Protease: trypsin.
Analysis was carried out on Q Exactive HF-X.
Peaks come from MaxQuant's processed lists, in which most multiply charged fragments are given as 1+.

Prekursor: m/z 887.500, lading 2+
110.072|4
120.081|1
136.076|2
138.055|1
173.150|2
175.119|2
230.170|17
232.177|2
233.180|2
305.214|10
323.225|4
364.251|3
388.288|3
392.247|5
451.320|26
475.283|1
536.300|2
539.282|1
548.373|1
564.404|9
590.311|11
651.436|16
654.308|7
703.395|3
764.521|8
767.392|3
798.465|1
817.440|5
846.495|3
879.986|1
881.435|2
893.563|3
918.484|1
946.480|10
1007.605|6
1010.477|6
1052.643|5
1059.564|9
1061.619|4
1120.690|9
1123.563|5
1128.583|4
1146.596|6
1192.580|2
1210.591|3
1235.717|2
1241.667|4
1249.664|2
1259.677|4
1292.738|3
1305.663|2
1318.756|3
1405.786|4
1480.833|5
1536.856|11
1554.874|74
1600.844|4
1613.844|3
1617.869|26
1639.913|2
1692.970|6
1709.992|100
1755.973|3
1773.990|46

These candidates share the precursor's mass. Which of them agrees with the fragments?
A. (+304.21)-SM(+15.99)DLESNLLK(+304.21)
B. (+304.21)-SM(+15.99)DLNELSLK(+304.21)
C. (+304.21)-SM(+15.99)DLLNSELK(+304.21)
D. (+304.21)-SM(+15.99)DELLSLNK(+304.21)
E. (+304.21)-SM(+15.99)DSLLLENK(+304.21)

Choice B ((+304.21)-SM(+15.99)DLNELSLK(+304.21)).

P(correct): 99%
Labelled peaks:
m/z 451.320: y1
m/z 564.404: y2
m/z 651.436: y3
m/z 764.521: y4
m/z 893.563: y5
m/z 1007.605: y6
m/z 1120.690: y7
m/z 1235.717: y8
m/z 392.247: b1
m/z 539.282: b2
m/z 654.308: b3
m/z 767.392: b4
m/z 881.435: b5
m/z 1010.477: b6
m/z 1123.563: b7
m/z 1210.591: b8
m/z 1318.756: y9-CH4SO
m/z 475.283: b2-CH4SO
m/z 590.311: b3-CH4SO
m/z 703.395: b4-CH4SO
m/z 817.440: b5-CH4SO
m/z 946.480: b6-CH4SO
m/z 1059.564: b7-CH4SO
m/z 1146.596: b8-CH4SO
m/z 1192.580: b8-H2O
m/z 1259.677: b9-CH4SO
m/z 1305.663: b9-H2O
m/z 364.251: a1
m/z 1773.990: precursor
m/z 305.214: whole tag